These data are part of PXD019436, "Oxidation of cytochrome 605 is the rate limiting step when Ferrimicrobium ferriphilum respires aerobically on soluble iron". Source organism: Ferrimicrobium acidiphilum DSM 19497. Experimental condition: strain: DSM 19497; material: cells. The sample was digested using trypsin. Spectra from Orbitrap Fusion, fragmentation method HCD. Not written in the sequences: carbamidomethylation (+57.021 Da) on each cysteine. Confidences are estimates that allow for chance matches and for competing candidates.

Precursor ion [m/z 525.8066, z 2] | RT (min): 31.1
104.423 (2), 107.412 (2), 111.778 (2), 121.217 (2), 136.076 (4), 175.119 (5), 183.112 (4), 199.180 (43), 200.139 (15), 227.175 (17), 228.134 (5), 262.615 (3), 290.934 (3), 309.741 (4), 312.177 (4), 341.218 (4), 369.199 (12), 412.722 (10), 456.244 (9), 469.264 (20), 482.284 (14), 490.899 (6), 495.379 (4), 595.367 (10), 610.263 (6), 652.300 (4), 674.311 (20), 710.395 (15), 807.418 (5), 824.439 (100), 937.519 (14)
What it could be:
1) IINDLLGHR (99%)
Modified residues: none
Molecular formula: C46H79N15O13
Precursor mass error: +0.4 ppm
Intensity explained: 81%
Species: Ferrimicrobium acidiphilum
Neutral mass: 1049.599 Da
Identified fragments:
175.119 y1
199.180 a2
200.139 internal IN-28
227.175 b2
228.134 internal IN
312.177 y2
341.218 b3
369.199 y3
412.722 y7(2+)
456.244 b4
469.264 y8(2+)
482.284 y4
595.367 y5
710.395 y6
824.439 y7
937.519 y8